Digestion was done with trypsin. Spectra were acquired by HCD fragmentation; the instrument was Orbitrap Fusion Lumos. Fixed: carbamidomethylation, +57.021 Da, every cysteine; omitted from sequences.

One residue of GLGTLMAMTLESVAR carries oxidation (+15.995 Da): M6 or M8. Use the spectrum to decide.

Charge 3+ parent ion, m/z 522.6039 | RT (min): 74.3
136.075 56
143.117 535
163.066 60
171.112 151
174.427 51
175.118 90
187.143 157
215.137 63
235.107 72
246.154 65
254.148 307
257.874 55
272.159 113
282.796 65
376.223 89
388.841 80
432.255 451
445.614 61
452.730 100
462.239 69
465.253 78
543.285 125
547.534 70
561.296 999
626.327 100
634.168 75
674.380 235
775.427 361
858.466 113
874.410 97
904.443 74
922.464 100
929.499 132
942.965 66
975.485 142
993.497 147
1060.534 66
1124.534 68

A fit to y(8) at 922.464 and y(9) at 993.497 is obtained with M8 and not with M6. The modification resides on M8; written in full, GLGTLMAM[+15.9949]TLESVAR.

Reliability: 95%
Identified fragments: y(5) (561.296), a(2) (143.117), y(4) (432.255), y(7) (775.427), internal LGT-H2O (254.148), y(6) (674.380), internal TL-CO (187.143), b(2) (171.112), y(9) (993.497), y(9)-H2O (975.485), y(9)-CH4SO (929.499), y(5)-H2O (543.285), internal LGT (272.159), y(8)-CH4SO (858.466), b(7)-H2O (626.327), y(8)-H2O 2+ (452.730), y(8) (922.464), b(9)-H2O (874.410), y(1) (175.118), y(8)-H2O (904.443), y(10) (1124.534), y(10)-CH4SO (1060.534), y(2) (246.154), internal TL (215.137)